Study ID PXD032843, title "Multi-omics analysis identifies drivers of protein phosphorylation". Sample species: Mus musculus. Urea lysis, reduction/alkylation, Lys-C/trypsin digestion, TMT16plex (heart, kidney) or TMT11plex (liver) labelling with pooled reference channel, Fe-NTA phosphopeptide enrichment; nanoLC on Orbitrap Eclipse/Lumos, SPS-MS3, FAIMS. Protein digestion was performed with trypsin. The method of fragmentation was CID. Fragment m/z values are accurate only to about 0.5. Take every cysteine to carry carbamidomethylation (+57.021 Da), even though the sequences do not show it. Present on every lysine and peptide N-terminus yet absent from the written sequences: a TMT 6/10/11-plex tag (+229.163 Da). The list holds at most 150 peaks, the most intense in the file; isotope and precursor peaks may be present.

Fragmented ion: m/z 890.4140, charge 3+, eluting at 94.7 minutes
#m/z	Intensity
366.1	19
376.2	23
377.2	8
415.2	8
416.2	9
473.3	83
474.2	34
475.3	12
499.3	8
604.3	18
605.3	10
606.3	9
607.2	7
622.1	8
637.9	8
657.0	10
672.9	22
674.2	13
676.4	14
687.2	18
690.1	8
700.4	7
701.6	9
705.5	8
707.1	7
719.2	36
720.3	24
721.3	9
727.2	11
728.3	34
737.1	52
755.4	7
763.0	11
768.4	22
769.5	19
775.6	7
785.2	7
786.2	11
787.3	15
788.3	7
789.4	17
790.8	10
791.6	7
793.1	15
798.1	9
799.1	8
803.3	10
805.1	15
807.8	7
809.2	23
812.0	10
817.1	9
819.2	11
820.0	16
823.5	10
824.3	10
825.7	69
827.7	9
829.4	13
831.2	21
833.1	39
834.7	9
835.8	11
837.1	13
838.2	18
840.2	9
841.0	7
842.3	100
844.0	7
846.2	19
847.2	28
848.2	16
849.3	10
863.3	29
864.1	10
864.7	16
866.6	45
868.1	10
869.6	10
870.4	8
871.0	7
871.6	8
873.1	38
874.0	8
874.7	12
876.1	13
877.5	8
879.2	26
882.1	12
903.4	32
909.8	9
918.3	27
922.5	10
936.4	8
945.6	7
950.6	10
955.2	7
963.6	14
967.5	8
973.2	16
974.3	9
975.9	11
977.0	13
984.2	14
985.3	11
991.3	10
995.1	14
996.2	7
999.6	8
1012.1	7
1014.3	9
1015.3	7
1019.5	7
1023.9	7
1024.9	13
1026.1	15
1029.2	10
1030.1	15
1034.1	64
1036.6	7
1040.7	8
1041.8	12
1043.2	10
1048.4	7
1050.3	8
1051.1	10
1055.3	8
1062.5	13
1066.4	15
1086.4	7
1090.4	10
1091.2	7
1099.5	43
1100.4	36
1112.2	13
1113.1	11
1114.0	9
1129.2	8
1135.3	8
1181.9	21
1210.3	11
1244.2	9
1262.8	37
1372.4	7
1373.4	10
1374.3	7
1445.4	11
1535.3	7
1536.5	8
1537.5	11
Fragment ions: y1 +K 376.2, y2 +P 473.3, y3 +M 604.3, y4 +D 719.2, y14(2+) 991.3, y15(2+) +N 1048.4, b2 +SV 416.2, b7 903.4, b11(2+) 728.3, b12(2+) +S[Phospho] 812.0, b15(2+) +SLQ 975.9, y15-H3PO4(2+) 999.6, b12-H3PO4(2+) 763.0, y1 13C 377.2, y2 13C 474.2
Best hit: SVASNQSEMEYS[Phospho]SLQDMPK
Confidence: tentative, 45%
Could also be: SVASNQSEMEYSS[Phospho]LQDMPK (doubtful, 20%); SVAS[Phospho]NQSEMEYSSLQDMPK (doubtful, 15%); SVASNQS[Phospho]EMEYSSLQDMPK (doubtful, 10%)
Protein: Cell cycle and apoptosis regulator protein 2 (Ccar2, Q8VDP4); Protein positions: 674-692; Organism: Mus musculus; Neutral mass: 2668.220 Da